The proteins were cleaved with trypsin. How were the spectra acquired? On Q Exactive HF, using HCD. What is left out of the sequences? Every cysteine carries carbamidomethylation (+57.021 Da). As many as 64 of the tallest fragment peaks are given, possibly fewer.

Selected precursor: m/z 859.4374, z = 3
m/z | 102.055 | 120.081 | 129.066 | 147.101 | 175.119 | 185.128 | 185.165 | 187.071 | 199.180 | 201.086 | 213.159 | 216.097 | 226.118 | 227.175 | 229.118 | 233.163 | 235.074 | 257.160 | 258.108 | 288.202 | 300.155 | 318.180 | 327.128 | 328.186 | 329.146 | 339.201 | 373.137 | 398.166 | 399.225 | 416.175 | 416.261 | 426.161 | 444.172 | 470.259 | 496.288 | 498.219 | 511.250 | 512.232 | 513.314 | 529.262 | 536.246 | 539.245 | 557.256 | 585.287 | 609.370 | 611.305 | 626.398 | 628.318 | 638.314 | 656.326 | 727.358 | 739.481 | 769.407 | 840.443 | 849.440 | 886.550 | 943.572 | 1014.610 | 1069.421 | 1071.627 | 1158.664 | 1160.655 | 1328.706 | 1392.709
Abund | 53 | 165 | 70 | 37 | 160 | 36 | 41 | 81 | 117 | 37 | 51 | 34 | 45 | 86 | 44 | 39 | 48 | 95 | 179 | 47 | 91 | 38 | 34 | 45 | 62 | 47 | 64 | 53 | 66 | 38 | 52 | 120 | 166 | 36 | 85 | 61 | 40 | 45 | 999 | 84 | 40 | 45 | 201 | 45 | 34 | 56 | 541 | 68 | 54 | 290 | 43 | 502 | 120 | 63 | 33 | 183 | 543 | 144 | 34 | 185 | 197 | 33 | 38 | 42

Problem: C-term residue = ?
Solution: Arginine, R.

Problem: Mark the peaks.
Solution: 102.06 -> imm. E | 120.08 -> imm. F | 129.07 -> b2 | 175.12 -> y1 | 185.13 -> internal-IA | 185.17 -> internal-LV-CO | 187.07 -> internal-GE | 199.18 -> internal-IL-CO | 201.09 -> internal-EA | 213.16 -> internal-LV | 216.10 -> internal-GGT | 226.12 -> internal-PGA | 227.18 -> internal-IL | 229.12 -> internal-DL | 235.07 -> internal-SM(ox) | 257.16 -> y5++ | 258.11 -> b3 | 288.20 -> y2 | 300.16 -> internal-ADL | 318.18 -> internal-GFI | 328.19 -> internal-DLV | 329.15 -> b4 | 339.20 -> internal-LPGA | 373.14 -> internal-GEAD | 399.23 -> internal-ADLV | 416.18 -> a5 | 416.26 -> y4 | 426.16 -> b5-H2O | 444.17 -> b5 | 496.29 -> y5-NH3 | 513.31 -> y5 | 529.26 -> a6 | 539.25 -> b6-H2O | 557.26 -> b6 | 609.37 -> y6-NH3 | 626.40 -> y6 | 638.31 -> b7-H2O | 656.33 -> b7 | 739.48 -> y7 | 769.41 -> b8 | 840.44 -> b9 | 886.55 -> y8 | 943.57 -> y9 | 1014.61 -> y10 | 1071.63 -> y11 | 1158.66 -> y12

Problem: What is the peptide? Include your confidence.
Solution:
#1 AGEADLVIAGGTESM(ox)SGAGFILPGAIR | near certain

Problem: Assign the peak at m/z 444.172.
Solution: Ion b5 is the peak at m/z 444.172: the first 5 residues (AGEAD), charge 1+.